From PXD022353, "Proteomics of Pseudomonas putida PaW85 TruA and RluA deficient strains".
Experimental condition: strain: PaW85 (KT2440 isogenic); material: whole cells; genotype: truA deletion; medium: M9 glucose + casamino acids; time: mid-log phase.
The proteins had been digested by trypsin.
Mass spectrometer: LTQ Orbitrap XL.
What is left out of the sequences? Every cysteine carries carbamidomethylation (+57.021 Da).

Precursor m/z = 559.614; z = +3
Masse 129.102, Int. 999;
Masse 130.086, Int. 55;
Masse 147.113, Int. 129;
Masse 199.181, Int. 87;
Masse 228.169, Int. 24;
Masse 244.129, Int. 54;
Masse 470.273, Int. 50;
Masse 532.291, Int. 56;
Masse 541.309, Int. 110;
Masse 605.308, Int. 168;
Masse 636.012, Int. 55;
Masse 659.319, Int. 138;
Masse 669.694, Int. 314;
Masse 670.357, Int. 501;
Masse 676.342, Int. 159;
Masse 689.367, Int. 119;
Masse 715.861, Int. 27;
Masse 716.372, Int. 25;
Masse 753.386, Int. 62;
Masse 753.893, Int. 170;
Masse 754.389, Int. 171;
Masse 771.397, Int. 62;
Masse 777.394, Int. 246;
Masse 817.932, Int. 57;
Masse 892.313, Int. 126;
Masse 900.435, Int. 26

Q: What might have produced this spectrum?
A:
  ARLEAETETACQAVK | near certain

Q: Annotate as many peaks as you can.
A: 129.102: y(1)-H2O, 130.086: y(1)-NH3, 147.113: y(1), 228.169: y(2)-H2O, 470.273: b(4), 541.309: b(5), 605.308: y(5), 659.319: y(6)-NH3, 670.357: b(6), 676.342: y(6), 753.386: b(7)-H2O, 771.397: b(7), 777.394: y(7), 900.435: b(8)

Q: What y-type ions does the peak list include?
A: y1, y5, y6 and y7.